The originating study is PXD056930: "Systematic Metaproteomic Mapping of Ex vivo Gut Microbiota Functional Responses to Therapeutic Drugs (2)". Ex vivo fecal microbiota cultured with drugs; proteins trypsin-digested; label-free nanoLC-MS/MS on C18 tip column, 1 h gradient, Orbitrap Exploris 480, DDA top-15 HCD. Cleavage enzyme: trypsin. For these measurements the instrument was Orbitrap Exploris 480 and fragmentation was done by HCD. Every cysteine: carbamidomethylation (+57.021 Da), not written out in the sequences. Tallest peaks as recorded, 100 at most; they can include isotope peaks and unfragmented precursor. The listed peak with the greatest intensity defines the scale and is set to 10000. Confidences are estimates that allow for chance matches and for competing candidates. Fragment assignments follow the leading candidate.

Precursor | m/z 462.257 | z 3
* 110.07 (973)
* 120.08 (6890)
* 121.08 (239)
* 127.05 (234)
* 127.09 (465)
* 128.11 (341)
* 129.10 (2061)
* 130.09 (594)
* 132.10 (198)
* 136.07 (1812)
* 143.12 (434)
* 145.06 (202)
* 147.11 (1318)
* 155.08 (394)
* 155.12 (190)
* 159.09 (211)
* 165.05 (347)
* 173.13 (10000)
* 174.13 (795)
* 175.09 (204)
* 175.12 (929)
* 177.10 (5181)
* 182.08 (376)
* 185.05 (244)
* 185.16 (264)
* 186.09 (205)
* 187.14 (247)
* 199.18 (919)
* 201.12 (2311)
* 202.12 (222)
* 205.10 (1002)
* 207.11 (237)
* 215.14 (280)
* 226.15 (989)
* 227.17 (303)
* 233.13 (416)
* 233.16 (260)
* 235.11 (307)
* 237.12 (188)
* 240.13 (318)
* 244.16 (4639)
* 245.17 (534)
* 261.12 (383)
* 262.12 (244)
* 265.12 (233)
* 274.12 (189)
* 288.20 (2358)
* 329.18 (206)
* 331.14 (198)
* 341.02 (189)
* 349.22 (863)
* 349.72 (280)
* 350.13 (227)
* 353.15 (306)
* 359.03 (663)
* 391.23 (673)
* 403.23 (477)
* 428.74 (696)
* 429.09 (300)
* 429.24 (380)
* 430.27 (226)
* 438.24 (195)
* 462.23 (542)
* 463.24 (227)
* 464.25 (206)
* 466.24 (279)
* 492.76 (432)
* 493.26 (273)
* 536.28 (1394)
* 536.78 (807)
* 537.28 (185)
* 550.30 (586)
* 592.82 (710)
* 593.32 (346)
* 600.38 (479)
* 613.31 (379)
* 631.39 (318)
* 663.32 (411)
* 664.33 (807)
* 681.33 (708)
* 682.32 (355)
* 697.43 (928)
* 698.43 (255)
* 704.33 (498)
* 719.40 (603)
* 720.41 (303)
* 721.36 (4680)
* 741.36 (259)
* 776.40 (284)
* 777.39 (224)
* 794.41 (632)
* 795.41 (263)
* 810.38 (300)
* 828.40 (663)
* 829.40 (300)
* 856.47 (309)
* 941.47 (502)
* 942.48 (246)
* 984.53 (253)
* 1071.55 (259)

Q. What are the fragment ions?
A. y1 +K = 147.11; y2 +P = 244.16; y3 +F = 391.23; y6 +NTL = 719.40; y7 +H = 856.47; y7(2+) = 428.74; y8(2+) +A = 464.25; y9 +G = 984.53; y9(2+) = 492.76; y10 +S = 1071.55; y10(2+) = 536.28; y11(2+) +L = 592.82; b2 +SL = 201.12; y1-H2O = 129.10; y1-NH3 = 130.09; y2-H2O = 226.15; a2 = 173.13; int. SG-H2O = 127.05; int. SG = 145.06; int. TL-CO = 187.14; int. LL-CO = 199.18; int. TL = 215.14; int. LL = 227.17; int. NTL = 329.18; int. HNT = 353.15; int. HNTL = 466.24; Imm-H = 110.07; Imm-F = 120.08; Imm-F M+1 = 121.08; a2 M+1 = 174.13; b2 M+1 = 202.12; y2 M+1 = 245.17; y7(2+) M+1 = 429.24; y9(2+) M+1 = 493.26; y10(2+) M+1 = 536.78; y10(2+) M+2 = 537.28; y11(2+) M+1 = 593.32; y6 M+1 = 720.41

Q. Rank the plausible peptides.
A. SLLSGAHNTLFPK (prob. 0.99)

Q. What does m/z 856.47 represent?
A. The signal at m/z 856.47 corresponds to y7, namely the last 7 residues (HNTLFPK), charge 1+.

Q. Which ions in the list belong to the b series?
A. b2.